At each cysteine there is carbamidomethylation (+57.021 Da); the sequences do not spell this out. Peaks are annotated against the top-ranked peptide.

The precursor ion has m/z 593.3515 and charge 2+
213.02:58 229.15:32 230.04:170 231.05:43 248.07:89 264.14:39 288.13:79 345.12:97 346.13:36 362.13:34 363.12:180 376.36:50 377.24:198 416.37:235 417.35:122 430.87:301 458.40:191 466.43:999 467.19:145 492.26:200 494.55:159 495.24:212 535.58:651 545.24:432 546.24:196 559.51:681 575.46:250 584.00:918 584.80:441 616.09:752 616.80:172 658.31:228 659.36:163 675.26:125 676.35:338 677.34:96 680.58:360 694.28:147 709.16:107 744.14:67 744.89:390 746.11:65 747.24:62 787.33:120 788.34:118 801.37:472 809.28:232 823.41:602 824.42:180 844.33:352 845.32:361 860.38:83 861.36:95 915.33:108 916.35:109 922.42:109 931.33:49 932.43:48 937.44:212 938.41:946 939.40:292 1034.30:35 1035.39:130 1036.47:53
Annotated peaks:
y2 264.14
y3 377.24
y4 492.26
y6 676.35
y7 823.41
y8 938.41
b2 248.07
b3 363.12
b6 694.28
b7 809.28
b8 922.42
b9 1035.39
y6-H2O 658.31
b2-H2O 230.04
b3-H2O 345.12
p-H2O^2+ 584.00
y6 M+1 677.34
y7 M+1 824.42
y8 M+1 939.40
b9 M+1 1036.47
Matches:
1. DK(+4.03)DFAIDIIK(+4.03)	99%
Modified residues: a SILAC label on K2 and a SILAC label on K10
Theoretical neutral mass: 1184.6893 Da
Error: -0.7 ppm
Bonds covered: 7 of 9
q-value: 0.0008
Source protein: Inorganic pyrophosphatase (PPA1, Q15181)
Protein's organism: Homo sapiens
Observed mass: 1184.688 Da
Residues the ladder does not order: D1-K2, A5-I6

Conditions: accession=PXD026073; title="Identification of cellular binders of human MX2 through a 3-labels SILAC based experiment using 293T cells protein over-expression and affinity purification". The sample analysed here came from Homo sapiens. Recorded for this sample: strain: 293T; material: cell lysate; extract: streptavidin affinity purification. For digestion, trypsin was used. Mass spectrometer: LTQ Orbitrap Velos. Fragment masses are of low resolution, good to about 0.5 m/z.